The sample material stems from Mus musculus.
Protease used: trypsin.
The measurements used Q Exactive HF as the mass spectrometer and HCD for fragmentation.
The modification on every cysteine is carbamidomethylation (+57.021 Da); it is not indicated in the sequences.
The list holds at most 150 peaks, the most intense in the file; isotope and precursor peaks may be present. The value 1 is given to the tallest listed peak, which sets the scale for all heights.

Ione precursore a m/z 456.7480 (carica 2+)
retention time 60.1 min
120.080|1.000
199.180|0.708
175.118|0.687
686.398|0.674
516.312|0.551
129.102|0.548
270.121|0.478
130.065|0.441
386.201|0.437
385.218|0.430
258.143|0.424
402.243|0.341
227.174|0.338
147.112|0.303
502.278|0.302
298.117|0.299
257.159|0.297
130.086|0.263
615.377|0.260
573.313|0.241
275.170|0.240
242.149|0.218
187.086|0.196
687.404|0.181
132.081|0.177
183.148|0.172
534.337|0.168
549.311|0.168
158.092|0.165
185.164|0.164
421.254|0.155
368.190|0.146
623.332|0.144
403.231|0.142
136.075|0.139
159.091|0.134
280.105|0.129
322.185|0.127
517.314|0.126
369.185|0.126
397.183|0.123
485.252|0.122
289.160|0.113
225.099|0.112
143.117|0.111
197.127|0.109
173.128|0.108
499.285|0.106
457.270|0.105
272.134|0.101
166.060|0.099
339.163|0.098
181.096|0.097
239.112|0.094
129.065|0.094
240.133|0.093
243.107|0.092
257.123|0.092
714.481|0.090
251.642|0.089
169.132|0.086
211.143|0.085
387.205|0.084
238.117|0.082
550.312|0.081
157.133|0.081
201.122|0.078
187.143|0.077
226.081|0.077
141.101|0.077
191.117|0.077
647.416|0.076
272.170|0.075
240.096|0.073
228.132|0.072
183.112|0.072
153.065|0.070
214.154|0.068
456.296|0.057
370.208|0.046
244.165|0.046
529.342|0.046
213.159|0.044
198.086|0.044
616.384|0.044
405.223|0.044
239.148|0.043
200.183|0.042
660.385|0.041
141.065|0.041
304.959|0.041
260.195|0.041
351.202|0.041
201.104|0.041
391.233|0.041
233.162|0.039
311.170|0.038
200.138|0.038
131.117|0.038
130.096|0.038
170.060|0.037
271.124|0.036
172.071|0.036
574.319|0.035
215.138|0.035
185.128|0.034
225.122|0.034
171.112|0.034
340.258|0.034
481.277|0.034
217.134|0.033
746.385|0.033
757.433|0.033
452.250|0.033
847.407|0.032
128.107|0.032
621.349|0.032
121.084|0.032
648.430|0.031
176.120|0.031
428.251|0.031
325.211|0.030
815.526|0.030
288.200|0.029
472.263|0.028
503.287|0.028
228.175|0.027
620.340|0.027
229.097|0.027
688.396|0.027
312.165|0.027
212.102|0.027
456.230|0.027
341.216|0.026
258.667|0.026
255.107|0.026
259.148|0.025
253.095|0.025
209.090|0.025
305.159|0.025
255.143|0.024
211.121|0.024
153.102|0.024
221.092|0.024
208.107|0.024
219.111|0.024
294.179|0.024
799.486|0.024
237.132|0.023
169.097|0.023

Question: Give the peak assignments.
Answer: y1 at 147.112, y2 at 275.170, y3 at 403.231, y4 at 516.312, y5 at 615.377, b2 at 298.117, b3 at 397.183, y1-H2O at 129.102, y1-NH3 at 130.086, y2-H2O at 257.159, y2-NH3 at 258.143, y3-H2O at 385.218, y3-NH3 at 386.201, y4-NH3 at 499.285, b2-H2O at 280.105, a2 at 270.121, int(VLQ) at 341.216, int(LQQ) at 370.208, Imm-W at 159.091, y2-NH3 isotope at 259.148, a2 isotope at 271.124, y3-NH3 isotope at 387.205, y4 isotope at 517.314, y5 isotope at 616.384

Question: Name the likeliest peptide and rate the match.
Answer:
- [-17.0265]-QWVLQQK [very strong, 98%]

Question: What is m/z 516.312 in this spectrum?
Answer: Peak at m/z 516.312, assigned y4: the last 4 residues (LQQK), charge 1+.

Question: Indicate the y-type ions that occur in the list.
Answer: y1, y2, y3, y4 and y5.

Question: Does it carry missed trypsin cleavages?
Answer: None present.